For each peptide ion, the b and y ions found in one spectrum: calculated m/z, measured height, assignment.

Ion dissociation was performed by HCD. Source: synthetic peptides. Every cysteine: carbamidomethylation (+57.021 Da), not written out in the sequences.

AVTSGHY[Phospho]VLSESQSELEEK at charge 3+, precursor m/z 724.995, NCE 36
peak_mz=147.113, height=0.40, id=y1 | peak_mz=171.113, height=0.61, id=b2 | peak_mz=276.155, height=0.41, id=y2 | peak_mz=405.198, height=0.31, id=y3 | peak_mz=518.282, height=0.39, id=y4 | peak_mz=553.273, height=0.20, id=b6 | peak_mz=647.325, height=0.25, id=y5 | peak_mz=734.357, height=1.00, id=y6 | peak_mz=796.303, height=0.65, id=b7 | peak_mz=862.415, height=0.07, id=y7
peak_mz=895.371, height=0.80, id=b8 | peak_mz=949.447, height=0.62, id=y8 | peak_mz=1008.455, height=0.43, id=b9 | peak_mz=1078.490, height=0.22, id=y9 | peak_mz=1095.487, height=0.07, id=b10 | peak_mz=1165.522, height=0.38, id=y10 | peak_mz=1377.674, height=0.07, id=y12

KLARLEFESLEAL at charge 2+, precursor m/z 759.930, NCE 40
peak_mz=132.102, height=1.00, id=y1 | peak_mz=203.139, height=0.63, id=y2 | peak_mz=242.186, height=0.06, id=b2 | peak_mz=313.223, height=0.03, id=b3 | peak_mz=332.182, height=0.03, id=y3 | peak_mz=356.229, height=0.08, id=b6^2 | peak_mz=429.763, height=0.14, id=b7^2 | peak_mz=469.325, height=0.23, id=b4 | peak_mz=494.285, height=0.31, id=b8^2 | peak_mz=537.801, height=0.54, id=b9^2
peak_mz=582.409, height=0.08, id=b5 | peak_mz=594.343, height=0.12, id=b10^2 | peak_mz=658.864, height=0.03, id=b11^2 | peak_mz=711.451, height=0.49, id=b6 | peak_mz=858.520, height=0.15, id=b7 | peak_mz=987.562, height=0.45, id=b8 | peak_mz=1074.594, height=0.50, id=b9 | peak_mz=1187.678, height=0.20, id=b10 | peak_mz=1277.674, height=0.03, id=y11 | peak_mz=1316.721, height=0.15, id=b11

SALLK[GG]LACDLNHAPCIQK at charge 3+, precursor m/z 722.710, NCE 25
peak_mz=147.113, height=0.08, id=y1 | peak_mz=159.076, height=0.12, id=b2 | peak_mz=272.160, height=0.45, id=b3 | peak_mz=275.171, height=0.04, id=y2 | peak_mz=385.245, height=0.12, id=b4 | peak_mz=388.255, height=0.02, id=y3 | peak_mz=427.221, height=0.03, id=y7^2 | peak_mz=484.243, height=0.03, id=y8^2 | peak_mz=540.785, height=0.06, id=y9^2 | peak_mz=548.286, height=0.02, id=y4
peak_mz=598.298, height=0.05, id=y10^2 | peak_mz=627.382, height=0.19, id=b5 | peak_mz=645.339, height=0.20, id=y5 | peak_mz=678.313, height=0.23, id=y11^2 | peak_mz=713.832, height=0.61, id=y12^2 | peak_mz=716.376, height=0.19, id=y6 | peak_mz=740.466, height=0.11, id=b6 | peak_mz=761.396, height=0.06, id=b13^2 | peak_mz=770.374, height=1.00, id=y13^2 | peak_mz=811.504, height=0.05, id=b7
peak_mz=853.435, height=0.07, id=y7 | peak_mz=889.937, height=0.03, id=b15^2 | peak_mz=891.443, height=0.99, id=y14^2 | peak_mz=946.479, height=0.03, id=b16^2 | peak_mz=947.985, height=0.56, id=y15^2 | peak_mz=967.478, height=0.05, id=y8 | peak_mz=1004.527, height=0.23, id=y16^2 | peak_mz=1010.509, height=0.03, id=b17^2 | peak_mz=1086.561, height=0.03, id=b9 | peak_mz=1195.589, height=0.02, id=y10
peak_mz=1199.645, height=0.03, id=b10 | peak_mz=1426.657, height=0.02, id=y12